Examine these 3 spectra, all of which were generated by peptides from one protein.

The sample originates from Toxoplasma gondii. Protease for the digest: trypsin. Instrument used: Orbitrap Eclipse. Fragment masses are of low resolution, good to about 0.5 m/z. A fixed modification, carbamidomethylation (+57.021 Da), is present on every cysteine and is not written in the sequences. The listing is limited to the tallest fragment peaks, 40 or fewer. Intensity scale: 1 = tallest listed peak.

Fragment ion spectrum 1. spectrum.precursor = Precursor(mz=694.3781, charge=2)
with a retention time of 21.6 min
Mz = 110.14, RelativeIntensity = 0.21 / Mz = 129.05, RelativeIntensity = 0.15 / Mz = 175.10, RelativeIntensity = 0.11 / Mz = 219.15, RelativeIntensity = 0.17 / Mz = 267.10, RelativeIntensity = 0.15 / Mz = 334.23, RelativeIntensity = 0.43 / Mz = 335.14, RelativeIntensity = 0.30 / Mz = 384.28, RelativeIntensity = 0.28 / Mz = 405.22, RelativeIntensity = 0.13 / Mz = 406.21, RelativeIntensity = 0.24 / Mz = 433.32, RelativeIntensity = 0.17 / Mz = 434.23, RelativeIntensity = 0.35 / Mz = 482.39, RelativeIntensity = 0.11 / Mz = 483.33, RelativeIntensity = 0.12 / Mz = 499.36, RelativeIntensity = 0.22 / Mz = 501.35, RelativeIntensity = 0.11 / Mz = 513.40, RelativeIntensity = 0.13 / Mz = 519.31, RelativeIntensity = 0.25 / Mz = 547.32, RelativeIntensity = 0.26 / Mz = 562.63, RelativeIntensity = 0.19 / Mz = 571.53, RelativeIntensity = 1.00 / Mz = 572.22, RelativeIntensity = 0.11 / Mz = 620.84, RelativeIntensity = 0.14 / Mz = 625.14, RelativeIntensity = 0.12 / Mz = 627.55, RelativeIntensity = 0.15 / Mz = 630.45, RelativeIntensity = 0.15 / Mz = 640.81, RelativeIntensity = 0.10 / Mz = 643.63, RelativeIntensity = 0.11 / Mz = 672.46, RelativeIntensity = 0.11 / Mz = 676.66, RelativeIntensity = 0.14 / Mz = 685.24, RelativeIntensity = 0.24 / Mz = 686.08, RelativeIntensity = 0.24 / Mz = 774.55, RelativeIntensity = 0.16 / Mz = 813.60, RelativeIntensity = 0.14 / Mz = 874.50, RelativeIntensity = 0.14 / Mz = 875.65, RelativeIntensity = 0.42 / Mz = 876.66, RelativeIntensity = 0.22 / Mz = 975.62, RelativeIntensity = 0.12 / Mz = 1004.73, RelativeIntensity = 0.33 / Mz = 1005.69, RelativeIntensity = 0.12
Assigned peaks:
y1: 175.10
y5: 499.36
y6: 627.55
y7: 774.55
y8: 875.65
y9: 1004.73
y10^2+: 571.53
b3: 384.28
b4: 513.40
y5-NH3: 482.39
a2: 219.15
immonium H: 110.14
y8 isotope: 876.66
y9 isotope: 1005.69
Suggested sequence: FVHETFKPVGAR
Est. probability: 0.99

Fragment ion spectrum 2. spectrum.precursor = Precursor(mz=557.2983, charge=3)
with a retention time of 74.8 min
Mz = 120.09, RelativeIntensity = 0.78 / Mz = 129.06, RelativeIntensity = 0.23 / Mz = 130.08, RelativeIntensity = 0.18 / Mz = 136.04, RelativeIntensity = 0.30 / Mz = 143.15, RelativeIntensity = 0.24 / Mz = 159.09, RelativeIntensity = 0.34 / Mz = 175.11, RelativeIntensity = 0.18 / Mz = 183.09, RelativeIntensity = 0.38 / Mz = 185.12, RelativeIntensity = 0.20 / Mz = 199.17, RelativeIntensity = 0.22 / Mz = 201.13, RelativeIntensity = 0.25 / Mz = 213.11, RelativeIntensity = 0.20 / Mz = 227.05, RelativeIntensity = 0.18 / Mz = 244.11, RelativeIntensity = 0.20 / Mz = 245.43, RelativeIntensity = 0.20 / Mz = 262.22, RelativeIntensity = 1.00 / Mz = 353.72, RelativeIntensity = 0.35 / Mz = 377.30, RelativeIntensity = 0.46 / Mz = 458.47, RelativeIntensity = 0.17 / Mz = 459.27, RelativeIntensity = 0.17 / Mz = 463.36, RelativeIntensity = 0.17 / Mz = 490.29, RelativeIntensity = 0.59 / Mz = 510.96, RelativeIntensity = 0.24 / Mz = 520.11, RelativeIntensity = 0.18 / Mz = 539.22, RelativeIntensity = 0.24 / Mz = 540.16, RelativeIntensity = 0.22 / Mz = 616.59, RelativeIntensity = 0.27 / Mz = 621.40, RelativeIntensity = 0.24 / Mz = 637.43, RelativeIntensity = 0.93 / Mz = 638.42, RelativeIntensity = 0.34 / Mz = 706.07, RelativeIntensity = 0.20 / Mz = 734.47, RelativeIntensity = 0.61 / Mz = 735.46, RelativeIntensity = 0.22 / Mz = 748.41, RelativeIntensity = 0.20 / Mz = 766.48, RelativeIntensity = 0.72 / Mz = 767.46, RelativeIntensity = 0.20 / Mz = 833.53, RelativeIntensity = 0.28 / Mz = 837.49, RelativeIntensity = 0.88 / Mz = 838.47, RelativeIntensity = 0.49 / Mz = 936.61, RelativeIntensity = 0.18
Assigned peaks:
y1: 175.11
y2: 262.22
y3: 377.30
y4: 490.29
y5: 637.43
y6: 766.48
y7: 837.49
y8: 936.61
b4: 458.47
b5: 621.40
b6: 734.47
b7: 833.53
y6-H2O or b13^2+: 748.41
immonium F: 120.09
immonium Y: 136.04
y5 isotope: 638.42
b6 isotope: 735.46
y6 isotope: 767.46
y7 isotope: 838.47
Suggested sequence: LTKDYLVAEFIDSR
Est. probability: 0.99

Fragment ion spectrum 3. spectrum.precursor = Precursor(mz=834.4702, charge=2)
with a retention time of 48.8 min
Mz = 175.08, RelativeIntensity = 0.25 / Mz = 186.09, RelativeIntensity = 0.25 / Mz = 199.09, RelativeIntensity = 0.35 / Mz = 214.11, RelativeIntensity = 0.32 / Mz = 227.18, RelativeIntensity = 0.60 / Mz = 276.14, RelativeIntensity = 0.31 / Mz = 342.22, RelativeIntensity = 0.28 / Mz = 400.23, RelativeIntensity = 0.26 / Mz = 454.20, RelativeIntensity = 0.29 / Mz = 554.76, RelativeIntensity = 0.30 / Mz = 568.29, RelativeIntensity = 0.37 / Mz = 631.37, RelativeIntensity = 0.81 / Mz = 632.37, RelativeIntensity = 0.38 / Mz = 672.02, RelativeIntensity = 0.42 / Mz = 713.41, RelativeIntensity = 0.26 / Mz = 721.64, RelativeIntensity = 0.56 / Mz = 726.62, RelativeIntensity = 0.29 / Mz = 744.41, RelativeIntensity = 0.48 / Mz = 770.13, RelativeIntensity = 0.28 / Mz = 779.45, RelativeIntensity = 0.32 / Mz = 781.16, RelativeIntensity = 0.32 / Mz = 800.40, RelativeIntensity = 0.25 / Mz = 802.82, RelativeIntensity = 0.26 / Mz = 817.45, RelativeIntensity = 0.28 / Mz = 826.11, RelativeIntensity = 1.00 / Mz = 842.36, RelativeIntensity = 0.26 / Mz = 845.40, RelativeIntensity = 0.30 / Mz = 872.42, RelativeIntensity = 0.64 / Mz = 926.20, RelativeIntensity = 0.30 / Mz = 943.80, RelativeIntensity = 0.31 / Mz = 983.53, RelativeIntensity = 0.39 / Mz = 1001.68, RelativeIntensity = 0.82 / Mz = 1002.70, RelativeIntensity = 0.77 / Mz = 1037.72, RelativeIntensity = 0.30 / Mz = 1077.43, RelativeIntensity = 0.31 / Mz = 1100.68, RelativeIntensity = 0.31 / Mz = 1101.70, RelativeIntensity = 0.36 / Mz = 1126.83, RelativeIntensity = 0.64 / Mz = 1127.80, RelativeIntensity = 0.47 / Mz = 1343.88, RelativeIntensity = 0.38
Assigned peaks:
y1: 175.08
y2: 276.14
y5: 631.37
y6: 744.41
y7: 872.42
y8: 1001.68
y9: 1100.68
y11^2+: 672.02
y12^2+: 721.64
b2: 227.18
b5: 568.29
b9: 1037.72
a2: 199.09
y5 isotope: 632.37
Suggested sequence: ILVNQVEKLPEETR
Est. probability: 0.99

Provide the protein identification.
Inner membrane complex protein IMC2A (IMC2A, S8G6H2).

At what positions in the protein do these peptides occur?
LTKDYLVAEFIDSR (745-758), ILVNQVEKLPEETR (1104-1117), FVHETFKPVGAR (1473-1484).

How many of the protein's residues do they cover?
Of the 1491 residues in the protein, the peptides cover 40, or 3%.